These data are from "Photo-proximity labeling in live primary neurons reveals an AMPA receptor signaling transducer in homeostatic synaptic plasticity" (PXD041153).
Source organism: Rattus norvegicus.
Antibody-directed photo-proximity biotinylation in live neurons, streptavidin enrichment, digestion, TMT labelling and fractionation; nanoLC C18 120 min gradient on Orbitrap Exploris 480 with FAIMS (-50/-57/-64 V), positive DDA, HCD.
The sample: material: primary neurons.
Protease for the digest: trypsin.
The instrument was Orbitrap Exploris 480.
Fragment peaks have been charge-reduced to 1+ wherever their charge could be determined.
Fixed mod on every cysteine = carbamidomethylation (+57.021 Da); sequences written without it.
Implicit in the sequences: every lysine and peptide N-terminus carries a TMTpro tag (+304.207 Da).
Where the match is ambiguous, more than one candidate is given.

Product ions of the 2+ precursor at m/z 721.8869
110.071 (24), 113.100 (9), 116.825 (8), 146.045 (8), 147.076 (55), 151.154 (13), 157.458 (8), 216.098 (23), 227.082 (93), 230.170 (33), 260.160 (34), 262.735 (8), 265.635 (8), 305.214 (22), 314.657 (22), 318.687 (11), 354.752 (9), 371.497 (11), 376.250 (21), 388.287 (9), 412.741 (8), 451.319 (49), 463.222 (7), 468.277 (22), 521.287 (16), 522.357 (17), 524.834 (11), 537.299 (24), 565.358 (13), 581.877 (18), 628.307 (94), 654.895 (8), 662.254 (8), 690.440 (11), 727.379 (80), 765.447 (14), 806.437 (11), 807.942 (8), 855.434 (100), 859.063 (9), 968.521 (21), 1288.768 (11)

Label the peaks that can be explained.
{"y1 +Q": 147.08, "y2 +I": 260.16, "b1 +Y": 468.28, "b2 +C": 628.31, "b3 +V": 727.38, "b4 +Q": 855.43, "b5 +L": 968.52, "internal-SQ": 216.10, "cleaved tag": 305.21}

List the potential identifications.
1. YCVQLSQIQ [near certain]

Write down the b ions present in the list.
b1, b2, b3, b4 and b5.

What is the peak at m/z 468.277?
The ion observed at m/z 468.277 is b1. It represents the first residue (Y), charge 1+.

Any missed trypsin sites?
Missed sites: 0.